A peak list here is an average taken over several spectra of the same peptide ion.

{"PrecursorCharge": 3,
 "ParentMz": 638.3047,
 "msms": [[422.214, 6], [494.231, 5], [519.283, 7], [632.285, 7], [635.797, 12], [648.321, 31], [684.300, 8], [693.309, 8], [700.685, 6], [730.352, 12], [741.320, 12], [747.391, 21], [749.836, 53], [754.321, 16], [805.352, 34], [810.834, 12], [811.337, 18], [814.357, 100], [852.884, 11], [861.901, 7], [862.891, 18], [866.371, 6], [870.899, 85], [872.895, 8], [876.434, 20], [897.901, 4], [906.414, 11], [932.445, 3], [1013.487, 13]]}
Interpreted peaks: 494.231 [int(QHEV)], 519.283 [y5], 632.285 [precursor-H2O+++], 635.797 [y11++], 648.321 [y6], 684.300 [y12-NH3++], 741.320 [y13-NH3++], 747.391 [y7], 749.836 [y13++], 754.321 [b7-H2O], 805.352 [y14-H2O++], 814.357 [y14++], 861.901 [y15-H2O++], 870.899 [y15++], 876.434 [y8], 897.901 [y16-NH3++], 906.414 [y16++], 1013.487 [y9]
First choice: TAIENNEQHEVEVASSR (confidence 99%)
PTMs: none
Theoretical neutral mass: 1911.8922 Da
Backbone bonds with an ion: 10 of 16
Residues whose order the peaks leave open: E7-Q8, V13-R17

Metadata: Sample source (organism): Zea mays. Fragmentation | CID.